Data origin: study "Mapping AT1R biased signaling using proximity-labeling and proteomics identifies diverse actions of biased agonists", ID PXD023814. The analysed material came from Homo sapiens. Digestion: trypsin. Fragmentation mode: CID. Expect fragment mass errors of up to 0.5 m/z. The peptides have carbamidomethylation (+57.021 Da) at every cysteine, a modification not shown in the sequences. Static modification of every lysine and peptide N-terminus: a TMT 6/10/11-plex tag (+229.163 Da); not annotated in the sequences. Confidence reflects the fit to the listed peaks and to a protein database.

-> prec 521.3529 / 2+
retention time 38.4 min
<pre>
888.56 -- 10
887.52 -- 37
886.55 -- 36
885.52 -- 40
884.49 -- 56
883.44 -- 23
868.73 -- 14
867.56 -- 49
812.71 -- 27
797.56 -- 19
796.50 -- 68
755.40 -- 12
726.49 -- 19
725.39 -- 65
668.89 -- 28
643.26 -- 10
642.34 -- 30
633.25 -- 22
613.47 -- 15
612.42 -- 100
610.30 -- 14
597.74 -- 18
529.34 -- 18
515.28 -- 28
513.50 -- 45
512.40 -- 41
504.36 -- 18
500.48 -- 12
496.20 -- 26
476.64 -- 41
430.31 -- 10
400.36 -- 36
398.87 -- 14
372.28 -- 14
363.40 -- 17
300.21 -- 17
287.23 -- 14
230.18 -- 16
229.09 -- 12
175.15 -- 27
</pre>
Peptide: GLIVIAAR
Confidence in the match: near certain, 99%
Modified residues: only the fixed ones
Elemental formula: C45[13C]4H89N12[15N]O11
Error: +0.3 ppm
Explained intensity: 53%
Bond coverage: 7 of 7
From protein: Biotin--protein ligase (HLCS, P50747)
Species: Homo sapiens
Neutral mass: 1040.691 Da
Stretches of unproven order: none
Peaks accounted for: 175.15: y(1) | 430.31: y(4) | 529.34: y(5) | 642.34: y(6) | 755.40: y(7) | 287.23: b(1) | 400.36: b(2) | 612.42: b(4) | 725.39: b(5) | 796.50: b(6) | 867.56: b(7) | 229.09: y(2)-NH3 | 300.21: y(3)-NH3 | 372.28: a(2) | 512.40: prec-H2O 2+ | 613.47: b(4) M+1 | 643.26: y(6) M+1 | 726.49: b(5) M+1 | 797.56: b(6) M+1 | 868.73: b(7) M+1